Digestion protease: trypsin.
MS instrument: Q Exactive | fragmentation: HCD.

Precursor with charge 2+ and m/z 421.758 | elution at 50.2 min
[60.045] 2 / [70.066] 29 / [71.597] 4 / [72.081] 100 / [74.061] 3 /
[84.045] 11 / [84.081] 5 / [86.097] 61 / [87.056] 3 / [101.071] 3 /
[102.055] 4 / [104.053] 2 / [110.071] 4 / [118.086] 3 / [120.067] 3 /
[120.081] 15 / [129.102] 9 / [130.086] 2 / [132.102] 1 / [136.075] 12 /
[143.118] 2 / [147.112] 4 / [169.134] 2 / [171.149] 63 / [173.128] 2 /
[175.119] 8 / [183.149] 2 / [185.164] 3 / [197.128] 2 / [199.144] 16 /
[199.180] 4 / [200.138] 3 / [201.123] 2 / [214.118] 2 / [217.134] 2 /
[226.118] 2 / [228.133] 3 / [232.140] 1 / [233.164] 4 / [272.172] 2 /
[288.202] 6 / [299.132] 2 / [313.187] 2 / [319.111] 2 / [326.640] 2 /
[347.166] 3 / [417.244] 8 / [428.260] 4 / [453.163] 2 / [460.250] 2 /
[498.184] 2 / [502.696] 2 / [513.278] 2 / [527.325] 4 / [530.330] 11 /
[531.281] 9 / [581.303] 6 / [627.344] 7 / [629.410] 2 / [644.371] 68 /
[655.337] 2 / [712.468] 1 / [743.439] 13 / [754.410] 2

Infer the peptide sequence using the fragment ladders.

Taking the precursor at m/z 421.758 with its charge of 2+, we get a neutral mass of 841.501 Da.

Beginning at water plus a proton (19.018), read the y ions from the C-terminus:
y1 132.102: +113.084 = L/I
y2 288.202: +156.100 = R
y3 417.244: +129.042 = E
y4 530.330: +113.086 = L/I
y5 644.371: +114.041 = N
y6 743.439: +99.068 = V
Going from the last y ion to the whole peptide (MH+): 99.07 = V

Beginning at a proton (1.007), read the b ions from the N-terminus:
b2 199.144: +198.137 = perhaps V + V
b3 313.187: +114.043 = N

VVNLERL is the matched peptide, and its calculated mass is 841.502 Da. Note that the steps do not separate L from I.

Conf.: 0.99
Annotated peaks: 72.081 immonium V | 84.045 immonium E-H2O | 86.097 immonium L/I | 87.056 immonium N | 102.055 immonium E | 132.102 y1 | 171.149 a2 | 199.144 b2 | 200.138 NL-CO internal | 214.118 VN internal | 228.133 NL internal | 288.202 y2 | 313.187 b3 | 417.244 y3 | 513.278 NLER internal | 530.330 y4 | 627.344 y5-NH3 | 644.371 y5 | 743.439 y6